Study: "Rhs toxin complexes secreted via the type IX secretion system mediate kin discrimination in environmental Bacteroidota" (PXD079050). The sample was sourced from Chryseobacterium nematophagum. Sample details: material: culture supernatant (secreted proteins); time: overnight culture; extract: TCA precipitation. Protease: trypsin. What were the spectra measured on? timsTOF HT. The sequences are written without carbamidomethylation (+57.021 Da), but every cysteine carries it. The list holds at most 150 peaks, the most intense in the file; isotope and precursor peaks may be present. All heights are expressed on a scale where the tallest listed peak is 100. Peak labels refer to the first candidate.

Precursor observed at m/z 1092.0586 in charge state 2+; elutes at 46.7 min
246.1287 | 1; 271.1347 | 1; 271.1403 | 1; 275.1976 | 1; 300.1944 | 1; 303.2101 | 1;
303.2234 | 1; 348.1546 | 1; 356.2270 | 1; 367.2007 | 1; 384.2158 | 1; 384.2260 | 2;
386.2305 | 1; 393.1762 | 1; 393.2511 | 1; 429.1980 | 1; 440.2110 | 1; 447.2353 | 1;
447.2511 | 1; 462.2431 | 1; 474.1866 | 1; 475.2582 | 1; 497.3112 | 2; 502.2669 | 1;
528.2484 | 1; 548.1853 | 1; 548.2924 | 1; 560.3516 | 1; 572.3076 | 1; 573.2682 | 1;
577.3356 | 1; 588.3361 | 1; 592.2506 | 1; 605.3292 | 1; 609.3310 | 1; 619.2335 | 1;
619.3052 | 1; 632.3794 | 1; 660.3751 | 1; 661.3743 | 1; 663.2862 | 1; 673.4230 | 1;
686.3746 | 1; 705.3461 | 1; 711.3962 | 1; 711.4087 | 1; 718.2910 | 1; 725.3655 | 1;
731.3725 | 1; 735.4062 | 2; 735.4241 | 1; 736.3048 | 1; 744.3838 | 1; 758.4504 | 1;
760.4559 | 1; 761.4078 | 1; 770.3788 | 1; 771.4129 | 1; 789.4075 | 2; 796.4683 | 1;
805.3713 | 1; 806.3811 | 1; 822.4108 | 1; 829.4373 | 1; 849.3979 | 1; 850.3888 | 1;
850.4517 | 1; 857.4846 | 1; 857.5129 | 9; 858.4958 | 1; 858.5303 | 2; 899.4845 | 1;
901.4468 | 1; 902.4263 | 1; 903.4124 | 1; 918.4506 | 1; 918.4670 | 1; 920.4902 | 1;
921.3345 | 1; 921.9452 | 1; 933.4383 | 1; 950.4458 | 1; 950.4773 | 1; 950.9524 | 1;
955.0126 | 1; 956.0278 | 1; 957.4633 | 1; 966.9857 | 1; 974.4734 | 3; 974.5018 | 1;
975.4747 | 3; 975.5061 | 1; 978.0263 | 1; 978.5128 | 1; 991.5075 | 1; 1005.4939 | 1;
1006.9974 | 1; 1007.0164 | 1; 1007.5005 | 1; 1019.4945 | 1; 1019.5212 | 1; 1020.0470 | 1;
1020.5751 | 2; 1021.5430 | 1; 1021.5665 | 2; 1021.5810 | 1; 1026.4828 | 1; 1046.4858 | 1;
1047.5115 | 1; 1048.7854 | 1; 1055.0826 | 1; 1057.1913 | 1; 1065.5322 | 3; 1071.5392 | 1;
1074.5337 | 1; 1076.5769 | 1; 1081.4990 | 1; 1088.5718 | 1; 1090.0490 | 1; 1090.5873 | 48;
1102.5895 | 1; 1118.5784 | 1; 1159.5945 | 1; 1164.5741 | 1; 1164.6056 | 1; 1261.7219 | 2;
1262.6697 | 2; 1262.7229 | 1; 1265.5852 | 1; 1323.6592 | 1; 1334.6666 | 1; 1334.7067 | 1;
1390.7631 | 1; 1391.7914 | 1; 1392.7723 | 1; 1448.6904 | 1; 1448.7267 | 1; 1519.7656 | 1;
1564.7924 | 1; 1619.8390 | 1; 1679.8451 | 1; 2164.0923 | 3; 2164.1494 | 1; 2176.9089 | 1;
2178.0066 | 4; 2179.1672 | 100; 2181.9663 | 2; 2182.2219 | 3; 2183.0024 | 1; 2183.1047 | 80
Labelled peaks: 303.2101 = y2 +KR; 475.2582 = y4 +GD; 588.3361 = y5 +I; 735.4062 = y6 +F; 850.4517 = y7 +D; 978.5128 = y8 +Q; 1065.5322 = y9 +S; 1164.6056 = y10 +V; 1334.7067 = y12 +AV; 725.3655 = y13²⁺ +D; 1679.8451 = y15 +TE; 921.9452 = y16²⁺ +Y; 950.4458 = y17²⁺ +G; 1006.9974 = y18²⁺ +L; 605.3292 = b6; 849.3979 = b8 +ED; 1019.4945 = b10 +AV; 1118.5784 = b11 +V; 1448.6904 = b14 +SQD; 1047.5115 = y9-H2O; 902.4263 = b9-H2O; 577.3356 = a6; 991.5075 = a10; 2183.1047 = p; 950.9524 = y17²⁺ isotope; 1007.5005 = y18²⁺ isotope
Possible sequences: {"GILGYTEDAVVSQDFIGDKR": "60%", "other": "40%"}
Precursor neutral mass: 2182.103 Da